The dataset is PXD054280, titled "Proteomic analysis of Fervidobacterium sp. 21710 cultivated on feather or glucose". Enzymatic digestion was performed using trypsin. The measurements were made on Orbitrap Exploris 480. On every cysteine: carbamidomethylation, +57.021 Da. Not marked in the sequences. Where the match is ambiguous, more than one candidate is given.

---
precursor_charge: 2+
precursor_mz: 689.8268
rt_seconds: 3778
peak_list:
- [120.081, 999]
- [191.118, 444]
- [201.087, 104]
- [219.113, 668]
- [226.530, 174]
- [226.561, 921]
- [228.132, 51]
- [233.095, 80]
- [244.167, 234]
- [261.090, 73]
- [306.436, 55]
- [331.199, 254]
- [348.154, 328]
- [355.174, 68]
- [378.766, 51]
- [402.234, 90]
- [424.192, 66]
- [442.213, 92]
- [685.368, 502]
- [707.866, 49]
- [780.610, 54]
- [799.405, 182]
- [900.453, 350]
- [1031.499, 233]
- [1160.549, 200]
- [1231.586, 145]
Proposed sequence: FAEMTNPWASPK
Est. probability: 0.99
Mods: none
Formula: C63H91N15O18S
Monoisotopic mass: 1377.6387 Da
Precursor error: +0.2 ppm
Explained intensity: 78%
Observed mass: 1377.639 Da
Assignments: 120.081 (imm F), 191.118 (a_2), 201.087 (internal-AE), 219.113 (b_2), 233.095 (internal-MT), 244.167 (y_2), 261.090 (internal-EM), 331.199 (y_3), 348.154 (b_3), 355.174 (internal-PWA), 402.234 (y_4), 442.213 (y_8-NH3^2+), 685.368 (y_6), 799.405 (y_7), 900.453 (y_8), 1031.499 (y_9), 1160.549 (y_10), 1231.586 (y_11)